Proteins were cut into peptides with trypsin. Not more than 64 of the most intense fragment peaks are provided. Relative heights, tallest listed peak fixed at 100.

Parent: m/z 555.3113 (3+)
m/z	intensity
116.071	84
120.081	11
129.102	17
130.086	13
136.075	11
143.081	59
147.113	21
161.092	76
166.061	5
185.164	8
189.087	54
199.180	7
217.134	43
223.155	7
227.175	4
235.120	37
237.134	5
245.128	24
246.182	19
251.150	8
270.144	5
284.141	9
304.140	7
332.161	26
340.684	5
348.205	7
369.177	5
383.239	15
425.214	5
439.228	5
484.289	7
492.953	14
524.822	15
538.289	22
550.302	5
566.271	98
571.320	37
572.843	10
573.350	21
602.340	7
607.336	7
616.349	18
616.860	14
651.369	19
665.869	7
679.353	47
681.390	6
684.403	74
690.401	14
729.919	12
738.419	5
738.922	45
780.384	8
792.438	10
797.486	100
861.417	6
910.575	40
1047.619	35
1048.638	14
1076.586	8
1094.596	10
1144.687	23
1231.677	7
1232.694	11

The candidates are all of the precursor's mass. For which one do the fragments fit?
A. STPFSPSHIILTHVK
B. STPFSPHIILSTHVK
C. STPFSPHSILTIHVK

Option B.

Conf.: confident, 99%
Ions assigned: imm. F 120.081, y1-H2O 129.102, y1-NH3 130.086, y1 147.113, a2 161.092, b2 189.087, int(II-CO) 199.180, int(PF-CO) 217.134, int(HI-CO) 223.155, int(II) 227.175, int(PH) 235.120, int(HV) 237.134, int(PF) 245.128, y2 246.182, int(HI) 251.150, int(PFS) 332.161, int(PHI) 348.205, y3 383.239, b8-H2O^2+ 425.214, int(LSTH) 439.228, y4 484.289, int(PFSPH) 566.271, y5 571.320, y10^2+ 572.843, int(PFSPHI) 679.353, y12-NH3^2+ 681.390, y6 684.403, y13-NH3^2+ 729.919, y13^2+ 738.419, y7 797.486, y8 910.575, y9 1047.619, y10 1144.687